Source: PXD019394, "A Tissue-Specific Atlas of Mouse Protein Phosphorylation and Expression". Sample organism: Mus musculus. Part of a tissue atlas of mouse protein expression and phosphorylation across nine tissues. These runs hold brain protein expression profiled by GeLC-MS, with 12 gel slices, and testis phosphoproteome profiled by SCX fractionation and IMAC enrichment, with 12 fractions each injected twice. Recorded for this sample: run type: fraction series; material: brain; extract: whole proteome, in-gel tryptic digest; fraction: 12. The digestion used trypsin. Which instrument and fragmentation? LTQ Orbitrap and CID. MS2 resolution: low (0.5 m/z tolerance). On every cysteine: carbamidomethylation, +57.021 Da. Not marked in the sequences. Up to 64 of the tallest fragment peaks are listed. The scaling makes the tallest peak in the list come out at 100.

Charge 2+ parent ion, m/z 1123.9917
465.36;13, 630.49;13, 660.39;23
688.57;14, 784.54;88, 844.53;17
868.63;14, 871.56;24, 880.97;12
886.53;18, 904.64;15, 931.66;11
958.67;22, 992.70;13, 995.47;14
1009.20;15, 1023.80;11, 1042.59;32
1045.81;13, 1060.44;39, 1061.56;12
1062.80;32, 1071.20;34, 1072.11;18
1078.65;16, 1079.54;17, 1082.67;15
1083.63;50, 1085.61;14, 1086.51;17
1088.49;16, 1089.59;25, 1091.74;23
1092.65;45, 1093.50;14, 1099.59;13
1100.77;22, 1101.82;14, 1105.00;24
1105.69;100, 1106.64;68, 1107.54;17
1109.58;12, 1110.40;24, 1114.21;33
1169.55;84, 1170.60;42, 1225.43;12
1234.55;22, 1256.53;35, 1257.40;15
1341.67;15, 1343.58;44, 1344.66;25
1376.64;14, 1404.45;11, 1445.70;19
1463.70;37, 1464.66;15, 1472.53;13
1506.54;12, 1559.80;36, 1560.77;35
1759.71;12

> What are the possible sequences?
1) SADVDSLSESSPNSSPGPCPEK	0.99

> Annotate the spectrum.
{"y7": 784.54, "y11": 1169.55, "y13": 1343.58, "y11 isotope": 1170.60, "b11-H2O": 1060.44, "b15": 1463.70, "y15": 1559.80, "y12": 1256.53, "y13 isotope": 1344.66, "y8": 871.56, "a7": 660.39, "y9": 958.67, "b15-H2O": 1445.70, "b9-H2O": 886.53, "b11": 1078.65, "y12 isotope": 1257.40, "b15 isotope": 1464.66, "b9": 904.64, "b7": 688.57, "b14": 1376.64, "y5": 630.49, "y14": 1472.53, "b11-H2O isotope": 1061.56, "y17": 1759.71}

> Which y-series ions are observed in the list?
y5, y7, y8, y9, y11, y12, y13, y14, y15 and y17.

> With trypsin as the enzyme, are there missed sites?
Missed sites: 0.

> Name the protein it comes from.
Adropin (Enho, Q8K1D8), residues 38 to 59.